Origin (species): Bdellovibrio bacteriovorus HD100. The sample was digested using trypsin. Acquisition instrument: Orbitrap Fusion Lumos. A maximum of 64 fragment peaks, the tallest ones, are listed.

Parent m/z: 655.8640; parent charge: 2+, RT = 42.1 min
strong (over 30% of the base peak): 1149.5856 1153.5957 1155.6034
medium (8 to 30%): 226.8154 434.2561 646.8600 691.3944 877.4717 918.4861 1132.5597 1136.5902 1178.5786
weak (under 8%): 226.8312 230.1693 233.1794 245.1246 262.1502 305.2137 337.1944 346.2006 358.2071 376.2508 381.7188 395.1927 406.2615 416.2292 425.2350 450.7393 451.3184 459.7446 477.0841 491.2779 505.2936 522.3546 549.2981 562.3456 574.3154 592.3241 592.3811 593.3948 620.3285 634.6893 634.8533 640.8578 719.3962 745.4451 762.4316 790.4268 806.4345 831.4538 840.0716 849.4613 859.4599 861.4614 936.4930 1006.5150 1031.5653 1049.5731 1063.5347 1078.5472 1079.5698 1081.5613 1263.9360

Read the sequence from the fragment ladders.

Given a precursor m/z of 655.8640 and a charge of 2+, the neutral mass equals 1309.713 Da.

Starting from water plus a proton (19.018), the y series reads from the C-terminus:
y2 262.1502: +243.1324 = possibly R + S (order not shown)
y(n) 549.2981: +287.1479 = possibly M + R (order not shown)
y(n) 620.3285: +71.0304 = A
y(n) 719.3962: +99.0677 = V
y(n) 806.4345: +87.0383 = S
y(n) 877.4717: +71.0372 = A
From the last y ion to the whole peptide (MH+): 433.25 = E with the terminal +304.21

In the b series, reading runs from the N-terminus and begins at a proton (1.007):
b1 434.2561: +433.2488 = E with the terminal +304.21
b2 505.2936: +71.0375 = A
b3 592.3241: +87.0305 = S
b4 691.3944: +99.0703 = V
b5 762.4316: +71.0372 = A
b6 849.4613: +87.0297 = S
b7 936.4930: +87.0317 = S
b8 1049.5731: +113.0801 = L/I
Mass difference, last b ion to MH+ minus H2O: 243.14 = possibly R + S (order not shown)

Sequence with mass gaps: (+304.21)-EASVASSL(243.1324 Da). I and L are not distinguished.

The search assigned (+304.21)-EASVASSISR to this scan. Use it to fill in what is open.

Gap 243.1324 -> SR (243.133)
Whole peptide: calculated 1309.716 Da, measured 1309.713.

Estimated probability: 99%
Annotated peaks:
mz,ion
877.4717,y9
646.8600,precursor-H2O++
691.3944,b4
434.2561,b1
918.4861,b7-H2O
592.3241,b3
762.4316,b5
936.4930,b7
620.3285,y6
245.1246,y2-NH3
719.3962,y7
505.2936,b2
849.4613,b6
806.4345,y8
831.4538,b6-H2O
305.2137,whole tag
262.1502,y2
406.2615,a1
549.2981,y5
859.4599,y9-H2O
1049.5731,b8
1031.5653,b8-H2O
574.3154,b3-H2O
358.2071,y3-NH3